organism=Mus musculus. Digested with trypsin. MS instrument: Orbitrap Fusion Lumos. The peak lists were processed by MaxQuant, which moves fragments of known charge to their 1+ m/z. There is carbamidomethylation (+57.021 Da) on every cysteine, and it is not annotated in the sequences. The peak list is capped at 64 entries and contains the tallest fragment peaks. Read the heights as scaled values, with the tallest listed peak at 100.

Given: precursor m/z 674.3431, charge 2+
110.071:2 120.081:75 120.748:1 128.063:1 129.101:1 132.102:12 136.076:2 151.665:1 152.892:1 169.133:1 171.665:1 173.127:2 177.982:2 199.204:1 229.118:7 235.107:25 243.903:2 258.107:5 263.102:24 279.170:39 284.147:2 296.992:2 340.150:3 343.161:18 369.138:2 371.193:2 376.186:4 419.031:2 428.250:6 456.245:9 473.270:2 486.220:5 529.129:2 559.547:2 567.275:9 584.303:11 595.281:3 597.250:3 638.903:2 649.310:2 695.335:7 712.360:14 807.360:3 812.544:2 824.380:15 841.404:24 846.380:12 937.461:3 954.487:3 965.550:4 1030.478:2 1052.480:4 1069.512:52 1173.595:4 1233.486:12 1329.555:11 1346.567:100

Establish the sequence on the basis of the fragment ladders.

At charge 2+, a precursor m/z of 674.3431 gives a neutral mass of 1346.672 Da.

b series, read from the N-terminus, starting from a proton (1.007):
b2 229.118: +228.111 = a gap (could be D + L/I, or E + V, or M + P, in either order)
b3 343.161: +114.043 = N
b4 456.245: +113.084 = L/I
b5 584.303: +128.058 = Q
b6 712.360: +128.057 = Q
b7 841.404: +129.044 = E
b8 954.487: +113.083 = L/I
b9 1069.512: +115.025 = D
The gap from the last b ion to the whole peptide (MH+, less water) is 260.16, which corresponds to a gap (could be F + L/I, in either order)

Putting the steps together: [gap 228.111]NLQQELD[gap 260.16]. This is not a full sequence. Read L as L or I.

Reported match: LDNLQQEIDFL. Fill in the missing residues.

Gap 228.111 -> LD (228.111)
Gap 260.16 -> FL (260.152)
Peptide mass: 1346.672 Da (calculated).

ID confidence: 99%
Marked peaks: imm. F = 120.081, b9 = 1069.512, y2 = 279.170, int. DF-CO = 235.107, b7 = 841.404, int. DF = 263.102, b3 = 343.161, b7-NH3 = 824.380, b6 = 712.360, y1 = 132.102, b5 = 584.303, b4 = 456.245, b5-NH3 = 567.275, b2 = 229.118, b6-NH3 = 695.335, a4 = 428.250, int. QEID = 486.220, int. QE = 258.107, b9-NH3 = 1052.480, y3-H2O = 376.186, b8-NH3 = 937.461, b8 = 954.487, int. QEI = 371.193